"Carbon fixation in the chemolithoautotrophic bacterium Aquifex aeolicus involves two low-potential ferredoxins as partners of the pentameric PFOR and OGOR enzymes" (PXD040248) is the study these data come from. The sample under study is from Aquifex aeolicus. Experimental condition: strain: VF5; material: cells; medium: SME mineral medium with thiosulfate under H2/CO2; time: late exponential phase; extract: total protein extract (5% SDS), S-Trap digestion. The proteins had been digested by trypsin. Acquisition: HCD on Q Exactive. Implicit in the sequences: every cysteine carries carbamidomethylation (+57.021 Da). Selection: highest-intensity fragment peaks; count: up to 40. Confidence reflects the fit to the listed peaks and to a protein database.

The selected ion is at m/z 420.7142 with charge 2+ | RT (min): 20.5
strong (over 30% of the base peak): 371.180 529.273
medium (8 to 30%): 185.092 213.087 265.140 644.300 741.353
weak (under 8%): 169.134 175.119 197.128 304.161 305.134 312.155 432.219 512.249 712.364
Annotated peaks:
mz,ion
175.119,y1 +R
304.161,y2 +E
432.219,y3 +Q
529.273,y4 +P
265.140,y4^2
644.300,y5 +D
741.353,y6 +P
371.180,y6^2
197.128,b2 +VP
312.155,b3 +D
512.249,y4-17
169.134,a2
185.092,int. PD-28
213.087,int. PD
Top hit: VPDPQER
ID confidence: confident
Molecular formula: C35H57N11O13
Calculated monoisotopic mass: 839.4137 Da
Error: +0.1 ppm
Explained intensity: 98%
Bonds covered: 6 of 6
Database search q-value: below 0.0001
Source protein: Outer membrane protein c (oprC, O66812)
Measured neutral mass: 839.414 Da
Order not shown by the fragments: none